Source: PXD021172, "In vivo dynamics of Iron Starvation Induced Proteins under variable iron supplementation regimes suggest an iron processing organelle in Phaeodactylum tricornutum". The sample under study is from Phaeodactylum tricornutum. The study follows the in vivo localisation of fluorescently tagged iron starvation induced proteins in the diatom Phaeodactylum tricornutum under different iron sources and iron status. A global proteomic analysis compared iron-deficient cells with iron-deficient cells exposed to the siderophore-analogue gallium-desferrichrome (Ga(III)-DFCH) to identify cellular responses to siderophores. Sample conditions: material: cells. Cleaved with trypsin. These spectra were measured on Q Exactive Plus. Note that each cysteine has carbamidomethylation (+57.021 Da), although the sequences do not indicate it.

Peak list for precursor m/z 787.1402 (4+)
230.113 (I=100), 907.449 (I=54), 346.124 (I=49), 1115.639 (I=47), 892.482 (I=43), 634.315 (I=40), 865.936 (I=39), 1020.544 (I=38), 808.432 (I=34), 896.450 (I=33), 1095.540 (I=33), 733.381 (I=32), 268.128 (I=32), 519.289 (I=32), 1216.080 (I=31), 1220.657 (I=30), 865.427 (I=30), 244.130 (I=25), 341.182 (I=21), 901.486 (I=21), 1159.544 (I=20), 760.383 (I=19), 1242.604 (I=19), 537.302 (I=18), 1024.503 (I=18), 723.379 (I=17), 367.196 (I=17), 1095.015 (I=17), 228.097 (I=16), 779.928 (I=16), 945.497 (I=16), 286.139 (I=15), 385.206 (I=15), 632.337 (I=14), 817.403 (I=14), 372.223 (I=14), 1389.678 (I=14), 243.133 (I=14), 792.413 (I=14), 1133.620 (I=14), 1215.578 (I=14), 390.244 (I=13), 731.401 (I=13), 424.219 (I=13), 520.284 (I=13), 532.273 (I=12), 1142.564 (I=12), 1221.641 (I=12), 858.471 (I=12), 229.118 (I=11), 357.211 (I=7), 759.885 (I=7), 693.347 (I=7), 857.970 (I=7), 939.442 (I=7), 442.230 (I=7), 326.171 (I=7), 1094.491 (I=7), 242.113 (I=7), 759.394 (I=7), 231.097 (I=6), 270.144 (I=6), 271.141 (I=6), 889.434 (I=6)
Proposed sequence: AIFPSTVLEDLDDPDKFFAQYVDESKR (confidence 0.90)
Modifications: none
Formula: C143H213N33O47
Monoisotopic mass: 3144.5292 Da
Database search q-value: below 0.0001
From protein: Helicase ATP-binding domain-containing protein (PTTT1_LOCUS40659, A0A8J9X5G1)
Protein positions: 543-569
Explained peaks: y3+ = 390.244; y4+ = 519.289; y5+ = 634.315; y6+ = 733.381; y6++ = 367.196; y7+ = 896.450; y8+ = 1024.503; y9+ = 1095.540; y10+ = 1242.604; y11+ = 1389.678; y12++ = 759.394; y14++ = 865.427; y20++ = 1215.578; PST-H2O internal = 268.128; PST internal = 286.139; PDK internal = 341.182; PSTV internal = 385.206; y14++ M+1 = 865.936; y20++ M+1 = 1216.080
Further peaks fit a co-eluting peptide: TEDLPLIVFANWR (2+), giving b2+ = 231.097; b3+ = 346.124; y5+ = 693.347; y6+ = 792.413; y9+ = 1115.639